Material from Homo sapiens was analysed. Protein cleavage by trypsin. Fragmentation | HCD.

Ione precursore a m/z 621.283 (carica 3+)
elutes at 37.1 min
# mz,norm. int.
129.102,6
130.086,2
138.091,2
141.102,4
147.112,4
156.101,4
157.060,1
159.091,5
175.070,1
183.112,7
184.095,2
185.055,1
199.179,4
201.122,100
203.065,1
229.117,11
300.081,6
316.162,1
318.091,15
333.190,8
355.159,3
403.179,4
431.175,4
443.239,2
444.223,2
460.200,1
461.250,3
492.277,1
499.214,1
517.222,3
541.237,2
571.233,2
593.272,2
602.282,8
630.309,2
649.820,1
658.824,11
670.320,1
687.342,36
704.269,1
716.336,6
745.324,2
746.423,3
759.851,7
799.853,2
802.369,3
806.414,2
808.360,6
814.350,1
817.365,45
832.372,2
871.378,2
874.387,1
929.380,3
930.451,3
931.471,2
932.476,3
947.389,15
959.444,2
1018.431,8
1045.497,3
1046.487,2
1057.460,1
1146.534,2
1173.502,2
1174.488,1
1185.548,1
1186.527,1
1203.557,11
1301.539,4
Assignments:
147.112 y1 +K
333.190 y2 +W
461.250 y3 +Q
687.342 y5 +PE
802.369 y6 +D
1045.497 y8 +DK
1146.534 y9 +T
1203.557 y10 +G
602.282 y10²⁺
658.824 y11²⁺ +I
716.336 y12²⁺ +D
759.851 y13²⁺ +S
229.117 b2 +DL
431.175 b4 +N(deam)S
129.102 y1-H2O
130.086 y1-NH3
316.162 y2-NH3
443.239 y3-H2O
444.223 y3-NH3
670.320 y5-NH3
1185.548 y10-H2O
1186.527 y10-NH3
593.272 y10-H2O²⁺
649.820 y11-H2O²⁺
808.360 y14-H2O²⁺
201.122 a2
403.179 a4
175.070 internal N(deam)S-CO
185.055 internal N(deam)S-H2O
203.065 internal N(deam)S
300.081 internal N(deam)SD-H2O
318.091 internal N(deam)SD
355.159 internal PEQ
460.200 internal TDKD
541.237 internal PEQW
159.091 imm. W
Best hit: DLN(deam)SDIGTDKDPEQWK
How sure: 99%
Molecular formula: C79H120N20O32 | Monoisotopic mass: 1860.8378 Da | Share of listed intensity explained: 67% | From protein: L-lactate dehydrogenase A-like 6B (LDHAL6B, Q9BYZ2) | Species: Homo sapiens | Stretches of unproven order: D1-L2, D9-K10, P12-E13